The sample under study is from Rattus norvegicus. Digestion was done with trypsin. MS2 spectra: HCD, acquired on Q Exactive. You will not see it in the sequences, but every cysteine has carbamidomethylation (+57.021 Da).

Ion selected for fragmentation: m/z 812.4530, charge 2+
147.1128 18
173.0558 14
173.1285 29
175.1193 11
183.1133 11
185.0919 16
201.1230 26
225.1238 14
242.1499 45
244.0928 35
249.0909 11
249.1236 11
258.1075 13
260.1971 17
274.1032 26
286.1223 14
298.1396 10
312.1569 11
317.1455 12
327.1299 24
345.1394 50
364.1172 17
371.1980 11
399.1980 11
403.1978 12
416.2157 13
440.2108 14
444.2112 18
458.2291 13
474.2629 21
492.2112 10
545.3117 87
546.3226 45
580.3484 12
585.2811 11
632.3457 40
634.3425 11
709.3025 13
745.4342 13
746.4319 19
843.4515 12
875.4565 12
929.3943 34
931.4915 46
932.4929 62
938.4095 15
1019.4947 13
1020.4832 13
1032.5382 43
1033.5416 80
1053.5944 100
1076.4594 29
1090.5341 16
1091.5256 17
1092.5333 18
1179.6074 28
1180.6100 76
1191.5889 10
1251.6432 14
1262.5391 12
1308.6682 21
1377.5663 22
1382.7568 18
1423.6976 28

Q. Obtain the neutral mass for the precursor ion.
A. 1622.891 Da, where the mass equals 2 times (m/z − 1.00728).

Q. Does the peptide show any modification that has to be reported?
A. No modifications to list.

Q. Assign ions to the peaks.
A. 147.1128 -> y1 +K, 474.2629 -> y4 +PTE, 843.4515 -> y7 +LQQ, 1053.5944 -> y9 +PI, 1382.7568 -> y12 +ESL, 242.1499 -> b2 +LQ, 371.1980 -> b3 +E, 458.2291 -> b4 +S, 585.2811 -> y5-NH3, 225.1238 -> b2-NH3, 440.2108 -> b4-H2O

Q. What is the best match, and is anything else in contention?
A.
- LQESLPILQQPTEK 99%
Probably mixed in: TM[Oxidation]DWFGYYGGPCR, 2+, precursor 813.33. Ions: 175.1193 -> y1, 249.0909 -> b2, 364.1172 -> b3, 929.3943 -> y8, 1076.4594 -> y9, 1262.5391 -> y10, 1377.5663 -> y11